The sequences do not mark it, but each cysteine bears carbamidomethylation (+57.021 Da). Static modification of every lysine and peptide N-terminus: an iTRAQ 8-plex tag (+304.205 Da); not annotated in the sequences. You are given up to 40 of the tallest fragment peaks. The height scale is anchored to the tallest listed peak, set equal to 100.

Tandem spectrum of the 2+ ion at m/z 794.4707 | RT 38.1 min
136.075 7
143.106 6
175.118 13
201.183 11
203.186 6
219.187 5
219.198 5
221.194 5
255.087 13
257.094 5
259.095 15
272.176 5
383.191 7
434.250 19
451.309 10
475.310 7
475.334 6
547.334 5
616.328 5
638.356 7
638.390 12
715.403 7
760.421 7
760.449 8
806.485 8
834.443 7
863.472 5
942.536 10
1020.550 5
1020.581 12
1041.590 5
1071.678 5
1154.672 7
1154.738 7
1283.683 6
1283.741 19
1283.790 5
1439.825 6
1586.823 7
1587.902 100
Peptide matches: {"ELVNLVVVAGDR": "near certain"}
Theoretical neutral mass: 1586.9299 Da
Explained intensity: 20%
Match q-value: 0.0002
Assignments: y1 at 175.118, b1 at 434.250, b2 at 547.334, y6 at 616.328, y7 at 715.403, b4 at 760.449, y9 at 942.536, y10 at 1041.590, b7 at 1071.678, y11 at 1154.672

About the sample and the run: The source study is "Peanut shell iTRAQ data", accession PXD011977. This one is from Arachis hypogaea. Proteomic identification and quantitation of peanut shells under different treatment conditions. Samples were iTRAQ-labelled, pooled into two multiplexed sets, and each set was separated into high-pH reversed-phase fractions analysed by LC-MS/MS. iTRAQ-labelled peptides pooled, fractionated by high-pH (pH 9.8) reversed-phase HPLC on a Prominence system, fractions analysed on a TripleTOF 5600. The sample: run type: fraction series; material: shell; extract: high-pH reversed-phase peptide fraction; itraq channels: mixed treatment conditions. Proteins were subjected to digestion with trypsin. Source instrument: TripleTOF 5600.